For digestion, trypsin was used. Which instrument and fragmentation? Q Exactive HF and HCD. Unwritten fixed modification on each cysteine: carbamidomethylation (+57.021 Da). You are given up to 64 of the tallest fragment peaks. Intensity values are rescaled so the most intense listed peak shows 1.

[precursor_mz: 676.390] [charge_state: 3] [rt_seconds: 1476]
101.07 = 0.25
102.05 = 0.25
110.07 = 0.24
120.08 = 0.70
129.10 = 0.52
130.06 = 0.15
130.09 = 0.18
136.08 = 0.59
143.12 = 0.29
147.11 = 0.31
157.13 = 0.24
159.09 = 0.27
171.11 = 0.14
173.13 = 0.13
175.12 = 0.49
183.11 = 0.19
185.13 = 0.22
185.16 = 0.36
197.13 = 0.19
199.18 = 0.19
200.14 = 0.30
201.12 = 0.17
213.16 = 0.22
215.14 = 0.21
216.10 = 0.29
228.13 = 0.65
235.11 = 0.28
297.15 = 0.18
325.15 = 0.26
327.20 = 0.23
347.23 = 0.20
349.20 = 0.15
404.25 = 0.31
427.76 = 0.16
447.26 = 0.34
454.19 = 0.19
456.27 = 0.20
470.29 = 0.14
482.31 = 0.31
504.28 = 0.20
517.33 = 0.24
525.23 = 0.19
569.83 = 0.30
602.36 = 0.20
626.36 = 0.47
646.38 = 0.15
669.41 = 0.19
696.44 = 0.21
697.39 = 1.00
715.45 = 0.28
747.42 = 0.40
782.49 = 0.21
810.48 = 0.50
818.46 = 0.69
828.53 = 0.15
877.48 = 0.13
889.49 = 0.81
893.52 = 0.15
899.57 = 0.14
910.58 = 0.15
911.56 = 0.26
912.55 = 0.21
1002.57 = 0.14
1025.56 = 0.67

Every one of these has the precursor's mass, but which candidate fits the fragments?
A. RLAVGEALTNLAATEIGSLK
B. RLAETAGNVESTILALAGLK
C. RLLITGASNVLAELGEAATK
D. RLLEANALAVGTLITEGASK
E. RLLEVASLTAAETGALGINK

A, RLAVGEALTNLAATEIGSLK. Matching b and y ions: 16 for A, 1 for B, 1 for C, 4 for D and 1 for E.

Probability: 0.90
Assigned peaks: {"147.11": "y1", "347.23": "y3", "404.25": "y4", "517.33": "y5", "646.38": "y6", "747.42": "y7", "818.46": "y8", "889.49": "y9", "1002.57": "y10", "626.36": "b6", "697.39": "b7", "349.20": "b7++", "810.48": "b8", "456.27": "b9++", "1025.56": "b10", "569.83": "b11++", "129.10": "y1-H2O", "130.09": "y1-NH3", "893.52": "b9-H2O", "447.26": "b9-H2O++", "504.28": "b10-H2O++", "669.41": "a7", "782.49": "a8", "228.13": "internal AVG", "102.05": "Imm-E"}